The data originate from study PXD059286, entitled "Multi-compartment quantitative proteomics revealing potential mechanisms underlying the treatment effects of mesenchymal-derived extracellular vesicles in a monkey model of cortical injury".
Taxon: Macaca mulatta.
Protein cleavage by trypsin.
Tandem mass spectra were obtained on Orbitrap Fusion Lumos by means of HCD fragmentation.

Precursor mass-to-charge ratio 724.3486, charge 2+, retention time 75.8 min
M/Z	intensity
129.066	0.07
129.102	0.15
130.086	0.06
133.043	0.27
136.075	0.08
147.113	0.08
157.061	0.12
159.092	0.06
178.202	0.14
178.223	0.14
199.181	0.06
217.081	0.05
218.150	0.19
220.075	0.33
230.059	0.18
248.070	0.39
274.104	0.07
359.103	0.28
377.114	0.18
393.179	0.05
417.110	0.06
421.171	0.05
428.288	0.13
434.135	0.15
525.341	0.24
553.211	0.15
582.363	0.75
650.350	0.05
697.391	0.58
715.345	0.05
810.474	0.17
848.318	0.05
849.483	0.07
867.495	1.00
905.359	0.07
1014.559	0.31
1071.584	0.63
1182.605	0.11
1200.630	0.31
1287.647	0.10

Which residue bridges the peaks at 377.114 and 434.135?
Difference 57.021, in line with glycine (G) (residue mass 57.021).

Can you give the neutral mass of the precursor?
By the relation M = (m/z − 1.00728) × 2, M is 1446.683 Da.

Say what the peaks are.
147.113 y1 +K; 218.150 y2 +A; 428.288 y4 +PI; 525.341 y5 +P; 582.363 y6 +G; 697.391 y7 +D; 810.474 y8 +I; 867.495 y9 +G; 1014.559 y10 +F; 1071.584 y11 +G; 1200.630 y12 +E; 248.070 b2 +C[Carbamidomethyl]S; 377.114 b3 +E; 434.135 b4 +G; 129.102 y1-H2O; 130.086 y1-NH3; 849.483 y9-H2O; 230.059 b2-H2O; 359.103 b3-H2O; 848.318 b8-H2O; 133.043 a1; 220.075 a2; 715.345 precursor-H2O++; 217.081 int. SE; 274.104 int. SEG; 421.171 int. SEGF

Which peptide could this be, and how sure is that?
C[Carbamidomethyl]SEGFGIDGPPIAK - 0.99

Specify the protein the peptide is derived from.
Complement factor H (CFH, H9H3P6), residues 959 to 972 (other genes whose proteins hold it: 1).

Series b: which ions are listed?
b2, b3 and b4.

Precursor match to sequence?
theoretical_mz=724.3479; error=+0.9 ppm.